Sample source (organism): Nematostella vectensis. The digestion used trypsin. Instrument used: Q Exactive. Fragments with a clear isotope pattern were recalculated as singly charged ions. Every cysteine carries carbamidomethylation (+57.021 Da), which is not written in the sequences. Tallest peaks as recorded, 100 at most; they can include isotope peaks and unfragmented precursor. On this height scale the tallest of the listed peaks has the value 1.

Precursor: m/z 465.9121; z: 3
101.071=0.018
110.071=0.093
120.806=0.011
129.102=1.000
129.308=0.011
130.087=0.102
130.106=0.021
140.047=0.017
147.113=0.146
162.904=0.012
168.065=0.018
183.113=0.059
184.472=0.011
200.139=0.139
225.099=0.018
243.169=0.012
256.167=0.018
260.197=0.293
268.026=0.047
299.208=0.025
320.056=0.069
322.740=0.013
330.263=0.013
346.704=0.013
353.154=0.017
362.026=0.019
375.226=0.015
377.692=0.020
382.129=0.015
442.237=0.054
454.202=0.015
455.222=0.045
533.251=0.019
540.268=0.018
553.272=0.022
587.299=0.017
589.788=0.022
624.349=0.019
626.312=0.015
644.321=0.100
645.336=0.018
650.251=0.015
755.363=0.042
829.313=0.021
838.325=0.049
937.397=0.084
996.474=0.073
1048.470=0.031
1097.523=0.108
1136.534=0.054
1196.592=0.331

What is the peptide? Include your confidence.
AKVTSHQGPDDLK (prob. 0.99)

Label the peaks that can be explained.
* 101.07 = imm(Q)
* 110.07 = imm(H)
* 129.10 = y1-H2O
* 130.09 = y1-NH3
* 130.11 = y1-H2O iso1
* 147.11 = y1
* 183.11 = b2-NH3
* 200.14 = b2
* 225.10 = int SH
* 243.17 = y2-NH3
* 260.20 = y2
* 299.21 = b3
* 353.15 = int SHQ
* 375.23 = y3
* 377.69 = y7-H2O²⁺
* 442.24 = y12³⁺
* 454.20 = int TSHQ
* 455.22 = y8²⁺
* 587.30 = y5
* 589.79 = y11-H2O²⁺
* 624.35 = b6
* 626.31 = y6-H2O
* 644.32 = y6
* 755.36 = y7-NH3
* 996.47 = y9
* 1097.52 = y10
* 1136.53 = b11
* 1196.59 = y11